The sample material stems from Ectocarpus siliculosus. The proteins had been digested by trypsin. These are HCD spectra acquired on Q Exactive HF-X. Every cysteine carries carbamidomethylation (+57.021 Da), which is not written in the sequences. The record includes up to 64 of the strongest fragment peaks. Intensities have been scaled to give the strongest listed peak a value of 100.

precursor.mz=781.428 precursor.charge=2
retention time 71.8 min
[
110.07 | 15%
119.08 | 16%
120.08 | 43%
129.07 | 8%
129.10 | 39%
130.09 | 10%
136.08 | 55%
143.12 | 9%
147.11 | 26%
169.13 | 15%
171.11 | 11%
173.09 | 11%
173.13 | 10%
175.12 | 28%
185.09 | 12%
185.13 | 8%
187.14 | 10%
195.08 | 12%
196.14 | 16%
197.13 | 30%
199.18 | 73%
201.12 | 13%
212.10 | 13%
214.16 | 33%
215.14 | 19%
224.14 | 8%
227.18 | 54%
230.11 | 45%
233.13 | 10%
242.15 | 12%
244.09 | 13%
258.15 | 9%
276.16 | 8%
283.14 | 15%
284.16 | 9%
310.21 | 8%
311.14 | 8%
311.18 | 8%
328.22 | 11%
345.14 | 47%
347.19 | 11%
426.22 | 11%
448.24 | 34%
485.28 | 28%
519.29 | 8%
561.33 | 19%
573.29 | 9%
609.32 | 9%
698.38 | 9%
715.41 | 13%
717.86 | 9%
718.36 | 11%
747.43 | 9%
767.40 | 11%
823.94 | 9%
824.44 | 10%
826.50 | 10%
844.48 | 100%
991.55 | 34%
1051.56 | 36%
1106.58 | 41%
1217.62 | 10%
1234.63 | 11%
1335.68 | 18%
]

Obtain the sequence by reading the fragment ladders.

With a charge of 2+, the precursor at m/z 781.428 amounts to 1560.841 Da as a neutral molecule.

With water plus a proton (19.018) as the starting point, the y ladder from the C-terminus reads:
y1 147.11: +128.09 = K
y2 276.16: +129.05 = E
y3 347.19: +71.03 = A
y4 448.24: +101.05 = T
y5 561.33: +113.09 = L/I
y7 747.43: +186.10 = a gap consistent with S + V
y8 844.48: +97.05 = P
y9 991.55: +147.07 = F
y10 1106.58: +115.03 = D
y11 1234.63: +128.05 = Q
y12 1335.68: +101.05 = T
Intact peptide (MH+) less the final y ion: 226.17 = tentatively L/I + L/I

Take a proton (1.007) as the start and read the b series from the N-terminus:
b2 227.18: +226.17 = tentatively L/I + L/I
b3 328.22: +101.04 = T

These singly charged ions give only part of the sequence: [226.17 Da]TQDFP[186.10 Da]LTAEK. I and L are not distinguished.

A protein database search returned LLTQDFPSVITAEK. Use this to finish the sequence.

The gap of 226.17 is LL, calculated 226.168.
The gap of 186.10 is SV, calculated 186.100.
Peptide mass: 1560.840 Da (calculated).

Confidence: 99%
Assigned peaks: 120.08 immonium F, 129.10 y(1)-18, 130.09 y(1)-17, 147.11 y(1), 173.09 internal-TA, 185.09 internal-PS, 187.14 internal-LT-28, 197.13 internal-LT-18, 199.18 a(2), 212.10 internal-TQ-18, 215.14 internal-LT, 227.18 b(2), 230.11 internal-TQ, 244.09 internal-QD, 258.15 y(2)-18, 276.16 y(2), 310.21 b(3)-18, 328.22 b(3), 345.14 internal-TQD, 347.19 y(3), 448.24 y(4), 561.33 y(5), 747.43 y(7), 844.48 y(8), 991.55 y(9), 1106.58 y(10), 1217.62 y(11)-17, 1234.63 y(11), 1335.68 y(12)